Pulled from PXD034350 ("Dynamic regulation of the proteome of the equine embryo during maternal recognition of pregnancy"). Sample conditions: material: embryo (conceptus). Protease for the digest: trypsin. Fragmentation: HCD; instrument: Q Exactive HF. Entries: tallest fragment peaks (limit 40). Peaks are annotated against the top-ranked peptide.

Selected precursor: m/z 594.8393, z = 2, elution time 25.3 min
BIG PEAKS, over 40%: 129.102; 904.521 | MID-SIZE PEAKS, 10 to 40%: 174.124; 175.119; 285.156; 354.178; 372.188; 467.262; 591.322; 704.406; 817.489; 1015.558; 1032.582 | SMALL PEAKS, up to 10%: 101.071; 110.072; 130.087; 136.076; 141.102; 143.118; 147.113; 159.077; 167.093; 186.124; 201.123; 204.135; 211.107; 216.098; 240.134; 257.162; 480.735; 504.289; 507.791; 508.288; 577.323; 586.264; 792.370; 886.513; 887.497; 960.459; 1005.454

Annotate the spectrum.
129.10 [a(1)], 904.52 [y(9)], 704.41 [y(7)], 591.32 [y(6)], 285.16 [b(2)], 1032.58 [y(10)], 817.49 [y(8)], 175.12 [y(1)], 354.18 [b(3)-H2O], 372.19 [b(3)], 467.26 [b(4)-H2O], 1015.56 [y(10)-NH3], 504.29 [y(5)], 887.50 [y(9)-NH3], 257.16 [a(2)], 201.12 [int. SI], 216.10 [int. QS], 101.07 [imm. Q], 886.51 [y(9)-H2O], 186.12 [int. GK]

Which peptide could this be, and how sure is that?
- (+57.02)-VQSILSSGGKR: 85%
- another sequence or form: 15%

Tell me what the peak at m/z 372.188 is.
The identity of the m/z 372.188 peak is b(3): the first 3 residues (VQS), charge 1+.

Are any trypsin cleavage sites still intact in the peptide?
Uncut after K10; total 1.